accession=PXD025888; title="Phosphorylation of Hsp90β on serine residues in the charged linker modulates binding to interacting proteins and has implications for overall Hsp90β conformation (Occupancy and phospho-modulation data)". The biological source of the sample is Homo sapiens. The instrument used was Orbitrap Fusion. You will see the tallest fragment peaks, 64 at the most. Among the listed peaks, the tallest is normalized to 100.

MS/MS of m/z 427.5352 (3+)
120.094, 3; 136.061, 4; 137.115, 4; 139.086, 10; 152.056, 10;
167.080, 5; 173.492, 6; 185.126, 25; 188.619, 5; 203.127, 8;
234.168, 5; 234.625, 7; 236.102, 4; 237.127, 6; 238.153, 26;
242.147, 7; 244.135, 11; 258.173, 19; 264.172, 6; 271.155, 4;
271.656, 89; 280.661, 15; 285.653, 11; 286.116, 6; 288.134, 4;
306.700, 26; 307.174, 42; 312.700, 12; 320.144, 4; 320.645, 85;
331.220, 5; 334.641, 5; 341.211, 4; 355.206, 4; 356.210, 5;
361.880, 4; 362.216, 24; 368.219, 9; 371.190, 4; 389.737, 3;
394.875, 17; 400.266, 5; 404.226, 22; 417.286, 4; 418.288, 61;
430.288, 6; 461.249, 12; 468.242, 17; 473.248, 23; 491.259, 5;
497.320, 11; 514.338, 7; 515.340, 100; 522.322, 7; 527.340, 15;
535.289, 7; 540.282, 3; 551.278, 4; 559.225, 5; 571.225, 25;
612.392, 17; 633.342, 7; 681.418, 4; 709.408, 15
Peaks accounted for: y1 185.126, y3 418.288, y4 515.340, y4++ 258.173, y5 612.392, y5++ 306.700, b2 238.153, y6-H3PO4 681.418, y6-H3PO4++ 341.211, y7-H3PO4++ 389.737, b3-H3PO4 307.174, b4-H3PO4 404.226, b5-H3PO4 571.225, b5-H3PO4++ 286.116, b6-H3PO4++ 334.641, precursor-H3PO4+++ 394.875, internal PK[Label:13C(6)15N(2)] 234.168, internal PPK[Label:13C(6)15N(2)] 331.220
Candidate peptides:
  R[Label:13C(6)15N(4)]AS[Phospho]PS[Phospho]PPPK[Label:13C(6)15N(2)]R[Label:13C(6)15N(4)], 99%
Chemical formula: C29[13C]18H83N7[15N]10O19P2; Theoretical neutral mass: 1279.5834 Da; Share of listed intensity explained: 44%; Bonds covered: 5 of 9; Protein match: Serine/arginine repetitive matrix protein 1 (SRRM1, Q8IYB3); Species: Homo sapiens